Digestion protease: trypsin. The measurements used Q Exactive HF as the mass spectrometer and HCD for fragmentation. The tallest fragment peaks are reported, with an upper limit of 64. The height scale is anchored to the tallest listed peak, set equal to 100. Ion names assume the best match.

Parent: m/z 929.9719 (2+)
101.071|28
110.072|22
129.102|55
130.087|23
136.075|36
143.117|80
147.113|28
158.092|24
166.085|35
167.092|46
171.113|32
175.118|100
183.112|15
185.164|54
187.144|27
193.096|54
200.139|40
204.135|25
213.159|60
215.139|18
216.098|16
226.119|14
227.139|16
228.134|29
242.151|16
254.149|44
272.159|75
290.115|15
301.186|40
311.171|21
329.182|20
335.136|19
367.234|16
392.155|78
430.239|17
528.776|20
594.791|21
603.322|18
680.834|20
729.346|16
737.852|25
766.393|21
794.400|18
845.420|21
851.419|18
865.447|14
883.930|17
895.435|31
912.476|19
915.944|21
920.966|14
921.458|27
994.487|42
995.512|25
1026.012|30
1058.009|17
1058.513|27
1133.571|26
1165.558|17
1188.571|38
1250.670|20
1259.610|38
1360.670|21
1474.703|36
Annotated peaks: 175.12: y1 +R | 603.32: y5 | 766.39: y6 +Y | 895.44: y7 +E | 994.49: y8 +V | 1188.57: y9 +H[Carbamidomethyl] | 594.79: y9^2 | 1259.61: y10 +A | 1360.67: y11 +T | 680.83: y11^2 | 1474.70: y12 +N | 737.85: y12^2 | 794.40: y13^2 +I | 171.11: b2 +GI | 272.16: b3 +T | 865.45: b8 | 729.35: b13^2 | 158.09: y1-NH3 | 254.15: b3-H2O | 367.23: b4-H2O | 143.12: a2 | 920.97: prec-H2O^2 | 921.46: prec-NH3^2 | 187.14: int IT-CO | 200.14: int IN-CO | 215.14: int IT | 216.10: int NT | 228.13: int IN | 311.17: int TIN-H2O | 329.18: int TIN | 110.07: immonium H | 136.08: immonium Y
Proposed sequence: GITINTAH[Carbamidomethyl]VEYNSNIR (confidence 90%)
Modifications: carbamidomethylation on H8
Calculated monoisotopic mass: 1857.9333 Da
Mass error: -2.2 ppm
Bond coverage: 12 of 15
Residues the ladder does not order: G1-I2, N12-S13, N14-I15